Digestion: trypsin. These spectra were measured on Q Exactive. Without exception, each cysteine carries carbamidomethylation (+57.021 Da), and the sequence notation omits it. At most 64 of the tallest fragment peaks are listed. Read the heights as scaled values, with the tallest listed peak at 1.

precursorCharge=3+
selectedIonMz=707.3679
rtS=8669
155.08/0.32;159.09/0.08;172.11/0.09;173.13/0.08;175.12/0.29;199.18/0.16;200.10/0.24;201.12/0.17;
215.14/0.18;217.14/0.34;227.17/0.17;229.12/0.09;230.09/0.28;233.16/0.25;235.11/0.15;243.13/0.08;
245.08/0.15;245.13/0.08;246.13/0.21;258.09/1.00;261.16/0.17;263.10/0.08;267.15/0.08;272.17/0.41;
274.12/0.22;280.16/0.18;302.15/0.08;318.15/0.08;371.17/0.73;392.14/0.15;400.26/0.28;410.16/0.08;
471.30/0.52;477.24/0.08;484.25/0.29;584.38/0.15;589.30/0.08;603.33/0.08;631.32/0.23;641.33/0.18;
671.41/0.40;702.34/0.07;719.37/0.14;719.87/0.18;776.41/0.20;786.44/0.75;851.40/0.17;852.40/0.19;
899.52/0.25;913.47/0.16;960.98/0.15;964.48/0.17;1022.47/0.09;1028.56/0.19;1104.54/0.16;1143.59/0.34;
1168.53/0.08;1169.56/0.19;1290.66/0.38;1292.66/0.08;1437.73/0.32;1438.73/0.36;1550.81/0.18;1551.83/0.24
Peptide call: GAAPCILFFDEIDSIAKPR
Certainty: confident
Runners-up: none
Modified residues: only the fixed ones; Elemental formula: C96H150N24O28S; Mass error: +2.2 ppm; Explained intensity: 51%; Bonds covered: 14 of 18; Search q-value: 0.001; Observed mass: 2119.082 Da; Order taken from the database: G1-A3, P4-I6
Ions assigned:
175.12  y1
200.10  b3
272.17  y2
371.17  internal PCI
392.14  internal FDE
400.26  y3
410.16  internal FFD
471.30  y4
484.25  internal PCIL
584.38  y5
631.32  internal PCILF
671.41  y6
719.37  y12^2+
719.87  y12^2+ M+1
786.44  y7
899.52  y8
960.98  y16^2+
964.48  b18-H2O^2+
1028.56  y9
1143.59  y10
1290.66  y11
1437.73  y12
1438.73  y12 M+1
1550.81  y13